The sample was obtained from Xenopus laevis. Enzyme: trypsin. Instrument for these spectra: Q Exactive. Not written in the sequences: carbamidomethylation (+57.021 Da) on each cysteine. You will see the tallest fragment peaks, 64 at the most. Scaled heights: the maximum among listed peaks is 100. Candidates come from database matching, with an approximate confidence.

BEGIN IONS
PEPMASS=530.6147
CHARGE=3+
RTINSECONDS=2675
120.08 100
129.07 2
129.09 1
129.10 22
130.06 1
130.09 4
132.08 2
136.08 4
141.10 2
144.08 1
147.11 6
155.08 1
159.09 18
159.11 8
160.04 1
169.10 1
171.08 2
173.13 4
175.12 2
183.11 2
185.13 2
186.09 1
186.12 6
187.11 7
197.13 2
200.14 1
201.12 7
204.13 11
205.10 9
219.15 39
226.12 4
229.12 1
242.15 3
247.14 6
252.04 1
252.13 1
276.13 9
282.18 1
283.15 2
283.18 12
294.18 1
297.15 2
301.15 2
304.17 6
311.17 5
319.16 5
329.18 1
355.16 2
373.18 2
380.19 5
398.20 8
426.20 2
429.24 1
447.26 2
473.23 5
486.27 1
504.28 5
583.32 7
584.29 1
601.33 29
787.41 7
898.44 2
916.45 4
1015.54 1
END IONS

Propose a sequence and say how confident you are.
{"VFGALSVEWPGKDGK": "99%"}

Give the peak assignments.
120.08 F immonium
129.07 int GA
129.10 y1-H2O
130.09 y1-NH3
147.11 y1
155.08 int PG
159.09 W immonium
173.13 int LS-CO
183.11 int LS-H2O
185.13 int AL
186.12 y2-H2O
187.11 y2-NH3
201.12 int LS
204.13 y2
205.10 int FG
219.15 a2
229.12 int VE
242.15 int GAL
247.14 b2
276.13 int FGA
283.18 int PGK
301.15 y3-H2O
304.17 b3
319.16 y3
329.18 int GALS
398.20 int PGKD
429.24 y4-H2O
447.26 y4
486.27 y5-H2O
504.28 y5
583.32 y6-H2O
601.33 y6
787.41 y7
898.44 y8-H2O
916.45 y8

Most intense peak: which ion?
m/z 120.08, ion F immonium, the immonium ion of phenylalanine.